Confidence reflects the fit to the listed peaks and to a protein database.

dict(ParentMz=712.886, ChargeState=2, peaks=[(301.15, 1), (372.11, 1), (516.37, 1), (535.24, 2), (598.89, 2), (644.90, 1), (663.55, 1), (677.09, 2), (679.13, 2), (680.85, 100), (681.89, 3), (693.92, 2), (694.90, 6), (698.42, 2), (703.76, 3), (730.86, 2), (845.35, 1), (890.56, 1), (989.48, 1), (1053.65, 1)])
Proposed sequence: [+229.1629]-AAYYFGM[+15.9949]K[+229.1629] - confident
PTMs: a TMT 6/10/11-plex tag on the N-terminus, oxidation on M7 and a TMT 6/10/11-plex tag on K8 | Chemical formula: C62[13C]8H103N11[15N]2O16S | Explained intensity: 5% | Bonds covered: 2 of 7 | Measured neutral mass: 1423.757 Da | Residues whose order the peaks leave open: A1-Y4, G6-K8
Fragment annotation: 703.76 [precursor-H2O++]; 698.42 [b4+]; 845.35 [b5+]

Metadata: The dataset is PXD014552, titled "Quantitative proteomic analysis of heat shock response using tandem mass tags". Taxonomy: Saccharomyces cerevisiae. Fragments were measured at unit resolution, so match them within 0.5 m/z.